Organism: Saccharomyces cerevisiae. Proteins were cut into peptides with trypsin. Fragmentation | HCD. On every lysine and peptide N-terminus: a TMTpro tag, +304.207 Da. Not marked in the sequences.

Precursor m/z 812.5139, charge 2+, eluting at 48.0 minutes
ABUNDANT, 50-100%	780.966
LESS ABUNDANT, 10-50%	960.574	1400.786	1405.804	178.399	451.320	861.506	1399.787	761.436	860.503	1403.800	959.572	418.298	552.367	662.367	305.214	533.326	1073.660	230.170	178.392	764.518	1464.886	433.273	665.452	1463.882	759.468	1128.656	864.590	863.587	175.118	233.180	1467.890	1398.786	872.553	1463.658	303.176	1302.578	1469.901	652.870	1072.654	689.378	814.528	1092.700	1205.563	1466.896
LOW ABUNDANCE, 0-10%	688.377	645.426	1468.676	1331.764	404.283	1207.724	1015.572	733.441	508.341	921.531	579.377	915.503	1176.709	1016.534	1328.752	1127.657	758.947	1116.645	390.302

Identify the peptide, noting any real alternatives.
1. LDEVVVITK (prob. 0.99)

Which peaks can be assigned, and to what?
305.21 intact tag; 390.30 a1; 418.30 b1; 451.32 y1; 533.33 b2; 552.37 y2; 662.37 b3; 665.45 y3; 733.44 a4; 761.44 b4; 764.52 y4; 860.50 b5; 861.51 b5 iso1; 863.59 y5; 864.59 y5 iso1; 959.57 b6; 1072.65 b7

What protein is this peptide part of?
5-methyltetrahydropteroyltriglutamate--homocysteine methyltransferase (MET6, P05694), residues 365 to 373.

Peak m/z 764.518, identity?
The ion observed at m/z 764.518 is y4. It represents the last 4 residues (VITK), charge 1+.